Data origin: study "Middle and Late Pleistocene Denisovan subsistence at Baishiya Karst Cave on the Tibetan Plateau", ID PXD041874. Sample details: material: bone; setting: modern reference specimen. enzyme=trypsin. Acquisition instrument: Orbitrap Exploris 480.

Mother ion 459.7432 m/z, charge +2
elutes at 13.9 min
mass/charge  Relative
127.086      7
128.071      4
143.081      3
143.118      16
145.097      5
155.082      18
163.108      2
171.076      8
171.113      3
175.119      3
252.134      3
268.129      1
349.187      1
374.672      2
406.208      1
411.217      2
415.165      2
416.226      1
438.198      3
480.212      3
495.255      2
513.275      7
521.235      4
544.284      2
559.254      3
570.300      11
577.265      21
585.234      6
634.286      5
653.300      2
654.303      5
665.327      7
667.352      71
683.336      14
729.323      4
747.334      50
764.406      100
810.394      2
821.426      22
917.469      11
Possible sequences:
* PGPPGPSGPR	low
* PGPPGSPGPR	low
More than one peptide fits the precursor and some of the fragments.
Peak labels, assuming the first: 127.086 [a2] | 155.082 [b2] | 175.119 [y1] | 252.134 [b3] | 349.187 [b4] | 406.208 [b5] | 411.217 [y9++] | 416.226 [y4] | 513.275 [y5] | 570.300 [y6] | 667.352 [y7] | 764.406 [y8] | 821.426 [y9]